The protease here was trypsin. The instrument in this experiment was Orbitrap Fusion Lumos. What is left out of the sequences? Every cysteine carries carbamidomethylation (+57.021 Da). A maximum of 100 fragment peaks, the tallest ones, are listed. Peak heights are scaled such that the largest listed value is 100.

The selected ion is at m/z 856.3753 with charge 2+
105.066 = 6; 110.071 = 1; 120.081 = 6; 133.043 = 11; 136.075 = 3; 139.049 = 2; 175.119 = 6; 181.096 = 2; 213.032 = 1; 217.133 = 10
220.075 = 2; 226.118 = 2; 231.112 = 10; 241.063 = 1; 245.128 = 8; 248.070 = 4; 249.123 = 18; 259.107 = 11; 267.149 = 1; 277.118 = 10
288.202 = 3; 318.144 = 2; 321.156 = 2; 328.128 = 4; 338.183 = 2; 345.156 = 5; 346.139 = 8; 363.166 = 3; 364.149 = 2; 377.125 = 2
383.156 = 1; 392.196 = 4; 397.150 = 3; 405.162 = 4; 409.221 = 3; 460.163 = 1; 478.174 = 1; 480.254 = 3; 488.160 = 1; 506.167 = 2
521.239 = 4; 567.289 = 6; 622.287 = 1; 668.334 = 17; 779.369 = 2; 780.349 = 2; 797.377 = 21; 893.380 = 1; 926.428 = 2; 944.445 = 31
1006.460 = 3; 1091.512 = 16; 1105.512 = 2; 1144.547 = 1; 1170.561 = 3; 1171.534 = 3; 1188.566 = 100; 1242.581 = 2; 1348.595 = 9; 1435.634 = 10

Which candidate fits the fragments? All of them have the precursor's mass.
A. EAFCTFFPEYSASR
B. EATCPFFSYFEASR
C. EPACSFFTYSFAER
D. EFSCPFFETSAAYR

D = EFSCPFFETSAAYR. b and y ions with a match: 1 for A, 2 for B, 1 for C and 14 for D.

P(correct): 99%
Peak labels:
120.081,imm. F
133.043,imm. C(cam)
136.075,imm. Y
175.119,y(1)
217.133,internal-PF-CO
220.075,internal-SC-CO
245.128,internal-PF
248.070,internal-SC
249.123,a(2)
259.107,b(2)-H2O
277.118,b(2)
321.156,y(2)-NH3
338.183,y(2)
346.139,b(3)-H2O
364.149,b(3)
392.196,y(3)-NH3
409.221,y(3)
480.254,y(4)
506.167,b(4)-H2O
521.239,internal-PFFE
567.289,y(5)
622.287,internal-PFFET
668.334,y(6)
779.369,y(7)-H2O
780.349,y(7)-NH3
797.377,y(7)
926.428,y(8)-H2O
944.445,y(8)
1091.512,y(9)
1170.561,y(10)-H2O
1171.534,y(10)-NH3
1188.566,y(10)
1348.595,y(11)
1435.634,y(12)